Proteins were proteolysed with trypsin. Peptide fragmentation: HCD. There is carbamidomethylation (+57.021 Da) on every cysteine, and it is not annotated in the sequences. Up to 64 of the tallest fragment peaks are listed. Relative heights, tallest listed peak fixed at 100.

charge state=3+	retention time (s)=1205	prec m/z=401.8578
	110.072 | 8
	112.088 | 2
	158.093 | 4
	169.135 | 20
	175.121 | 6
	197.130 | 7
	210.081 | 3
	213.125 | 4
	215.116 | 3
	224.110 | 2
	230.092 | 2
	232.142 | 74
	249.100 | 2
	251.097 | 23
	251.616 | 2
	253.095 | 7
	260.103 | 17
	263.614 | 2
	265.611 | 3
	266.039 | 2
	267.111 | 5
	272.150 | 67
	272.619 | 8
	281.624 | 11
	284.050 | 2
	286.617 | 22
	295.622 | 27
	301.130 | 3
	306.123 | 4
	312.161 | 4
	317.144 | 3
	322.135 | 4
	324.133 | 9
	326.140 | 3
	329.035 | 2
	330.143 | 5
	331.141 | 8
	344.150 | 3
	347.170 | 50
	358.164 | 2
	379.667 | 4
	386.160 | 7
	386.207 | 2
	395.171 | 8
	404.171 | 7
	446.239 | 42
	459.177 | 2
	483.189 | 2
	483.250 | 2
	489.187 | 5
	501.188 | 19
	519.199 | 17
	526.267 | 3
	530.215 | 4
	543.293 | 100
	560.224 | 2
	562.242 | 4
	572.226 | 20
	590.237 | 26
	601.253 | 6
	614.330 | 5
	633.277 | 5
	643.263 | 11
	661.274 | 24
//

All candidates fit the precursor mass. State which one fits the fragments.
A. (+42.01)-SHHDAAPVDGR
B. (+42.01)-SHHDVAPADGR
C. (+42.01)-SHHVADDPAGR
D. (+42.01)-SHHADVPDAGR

Choice A, (+42.01)-SHHDAAPVDGR. Matched b and y ions by option: 16 for A, 7 for B, 4 for C and 7 for D.

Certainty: confident
Peaks accounted for:
ion	m/z
immonium H	110.072
immonium R-NH3	112.088
y1-NH3	158.093
int PV-CO	169.135
y1	175.121
int PV	197.130
y2-NH3	215.116
y2	232.142
b2-H2O	249.100
b4-H2O++	251.097
int HD	253.095
b4++	260.103
b2	267.111
y5++	272.150
b5-H2O++	286.617
b5++	295.622
b6-H2O++	322.135
int HDA	324.133
y3-NH3	330.143
b6++	331.141
y3	347.170
b7++	379.667
b3-H2O	386.160
int HDAA	395.171
b3	404.171
y4	446.239
b4-H2O	501.188
b4	519.199
y5-NH3	526.267
y5	543.293
a5	562.242
b5-H2O	572.226
b5	590.237
y6	614.330
a6	633.277
b6-H2O	643.263
b6	661.274